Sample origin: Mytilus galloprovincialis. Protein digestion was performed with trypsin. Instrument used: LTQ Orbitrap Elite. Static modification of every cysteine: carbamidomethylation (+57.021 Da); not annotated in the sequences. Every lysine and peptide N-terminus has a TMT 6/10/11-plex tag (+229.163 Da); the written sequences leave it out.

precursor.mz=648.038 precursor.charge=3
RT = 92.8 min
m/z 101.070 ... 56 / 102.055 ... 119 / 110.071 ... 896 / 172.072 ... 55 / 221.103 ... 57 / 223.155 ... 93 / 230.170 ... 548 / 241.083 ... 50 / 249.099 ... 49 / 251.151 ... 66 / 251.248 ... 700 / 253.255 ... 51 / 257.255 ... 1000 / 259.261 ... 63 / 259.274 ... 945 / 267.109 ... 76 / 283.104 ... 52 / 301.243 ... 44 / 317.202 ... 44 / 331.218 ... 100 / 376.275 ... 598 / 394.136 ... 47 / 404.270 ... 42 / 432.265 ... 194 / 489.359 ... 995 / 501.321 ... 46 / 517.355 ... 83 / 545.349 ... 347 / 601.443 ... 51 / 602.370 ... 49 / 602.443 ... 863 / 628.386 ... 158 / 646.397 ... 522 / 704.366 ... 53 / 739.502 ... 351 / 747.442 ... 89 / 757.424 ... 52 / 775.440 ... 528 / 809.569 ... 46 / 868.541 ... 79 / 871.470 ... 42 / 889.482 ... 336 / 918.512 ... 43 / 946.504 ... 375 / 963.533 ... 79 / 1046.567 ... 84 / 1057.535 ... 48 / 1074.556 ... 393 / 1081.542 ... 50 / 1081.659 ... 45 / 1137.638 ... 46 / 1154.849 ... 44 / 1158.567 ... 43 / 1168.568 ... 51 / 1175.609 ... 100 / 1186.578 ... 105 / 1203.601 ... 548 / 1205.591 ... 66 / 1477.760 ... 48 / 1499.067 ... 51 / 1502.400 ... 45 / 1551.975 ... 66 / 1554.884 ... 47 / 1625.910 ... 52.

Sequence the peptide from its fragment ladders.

In neutral form, the 3+ precursor at m/z 648.038 has a mass of 1941.092 Da.

y series, read from the C-terminus, starting from water plus a proton (19.018):
y1 376.275: +357.257 = K(+229.16)
y2 489.359: +113.084 = L/I
y3 602.443: +113.084 = L/I
y4 739.502: +137.059 = H
y5 868.541: +129.039 = E
Going from the last y ion to the whole peptide (MH+): 1073.56 = an unresolved gap

Beginning at a proton (1.007), read the b ions from the N-terminus:
b1 331.218: +330.211 = T with the terminal +229.16
b2 432.265: +101.047 = T
b3 545.349: +113.084 = L/I
b4 646.397: +101.048 = T
b5 775.440: +129.043 = E
b6 889.482: +114.042 = N
b7 946.504: +57.022 = G
b8 1074.556: +128.052 = Q
b9 1203.601: +129.045 = E

We match the spectrum to TTLTENGQEHLLK, calculated mass 1941.094 Da. Note that the steps do not separate L from I.

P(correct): 0.99
Ion assignments: imm Q = 101.070, imm E = 102.055, imm H = 110.071, internal NG = 172.072, internal HL-28 = 223.155, whole tag = 230.170, internal EH-18 = 249.099, internal HL = 251.151, internal EH = 267.109, b1 = 331.218, y1 = 376.275, a2 = 404.270, b2 = 432.265, y2 = 489.359, a3 = 517.355, b3 = 545.349, y3 = 602.443, b4-18 = 628.386, b4 = 646.397, y4 = 739.502, a5 = 747.442, b5-18 = 757.424, b5 = 775.440, y5 = 868.541, b6-18 = 871.470, b6 = 889.482, a7 = 918.512, b7 = 946.504, a8 = 1046.567, b8-17 = 1057.535, b8 = 1074.556, a9 = 1175.609, b9-17 = 1186.578, b9 = 1203.601